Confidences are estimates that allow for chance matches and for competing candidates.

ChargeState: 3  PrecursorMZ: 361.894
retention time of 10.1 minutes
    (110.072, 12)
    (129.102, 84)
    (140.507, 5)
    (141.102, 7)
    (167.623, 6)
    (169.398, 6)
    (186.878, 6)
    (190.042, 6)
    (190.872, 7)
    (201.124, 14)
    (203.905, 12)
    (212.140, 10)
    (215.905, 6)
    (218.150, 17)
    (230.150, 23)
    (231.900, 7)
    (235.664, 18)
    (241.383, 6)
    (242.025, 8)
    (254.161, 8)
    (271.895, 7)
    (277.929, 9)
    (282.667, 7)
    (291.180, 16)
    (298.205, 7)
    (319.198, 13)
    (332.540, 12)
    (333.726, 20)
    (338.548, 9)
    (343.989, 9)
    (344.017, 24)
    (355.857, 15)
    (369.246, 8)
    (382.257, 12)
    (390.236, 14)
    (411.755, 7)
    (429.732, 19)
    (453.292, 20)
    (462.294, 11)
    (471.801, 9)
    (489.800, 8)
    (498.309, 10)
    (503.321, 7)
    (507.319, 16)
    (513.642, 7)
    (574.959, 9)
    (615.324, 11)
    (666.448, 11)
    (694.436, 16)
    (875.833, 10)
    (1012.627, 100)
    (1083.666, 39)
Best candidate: APRKQLATKA
Confidence: 99%
Elemental formula: C47H86N16O13
Theoretical neutral mass: 1082.6560 Da
Backbone bonds with an ion: 6 of 9
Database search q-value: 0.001
Annotated peaks: 1012.627 is y9; 1083.666 is p; 453.292 is b4; 218.150 is y2; 694.436 is b6; 291.180 is b5++; 390.236 is y4; 201.124 is y2-NH3; 319.198 is y3; 382.257 is int(PRK); 498.309 is y9-NH3++; 503.321 is y5; 141.102 is a2; 282.667 is b5-NH3++

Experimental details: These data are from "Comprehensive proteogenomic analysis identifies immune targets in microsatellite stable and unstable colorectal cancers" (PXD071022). Sample: Homo sapiens. The peptides were measured without protease digestion. Spectrometer: Orbitrap Ascend.